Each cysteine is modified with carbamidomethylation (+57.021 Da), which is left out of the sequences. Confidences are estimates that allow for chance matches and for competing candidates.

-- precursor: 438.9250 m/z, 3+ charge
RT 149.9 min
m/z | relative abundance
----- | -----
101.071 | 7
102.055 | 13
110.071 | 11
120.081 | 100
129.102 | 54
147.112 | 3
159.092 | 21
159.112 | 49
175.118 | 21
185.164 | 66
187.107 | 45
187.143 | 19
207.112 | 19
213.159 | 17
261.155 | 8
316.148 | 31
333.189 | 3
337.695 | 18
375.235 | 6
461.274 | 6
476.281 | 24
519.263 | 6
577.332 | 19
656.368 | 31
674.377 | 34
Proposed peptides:
1) LVSVELPTTISR - high, 99%
PTMs: none
Theoretical neutral mass: 1313.7555 Da
Precursor mass error: -1.7 ppm
Share of listed intensity explained: 44%
Bonds covered: 6 of 11
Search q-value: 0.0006
Measured neutral mass: 1313.753 Da
Order not fixed by the main ion series: L1-V2, S3-L6, I10-S11
Peak labels: 175.118 y1+ +R, 375.235 y3+ +IS, 476.281 y4+ +T, 577.332 y5+ +T, 674.377 y6+ +P, 337.695 y6++, 213.159 b2+ +LV, 656.368 y6-H2O+, 185.164 a2+, 316.148 int SVE, 102.055 immonium E

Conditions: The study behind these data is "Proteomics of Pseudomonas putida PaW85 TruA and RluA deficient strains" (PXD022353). The sample originates from Pseudomonas putida KT2440. Experimental condition: strain: PaW85 (KT2440 isogenic); material: whole cells; genotype: truA deletion; medium: M9 glucose + casamino acids; time: mid-log phase. Peptides were generated by digestion with trypsin. Instrument = LTQ Orbitrap XL.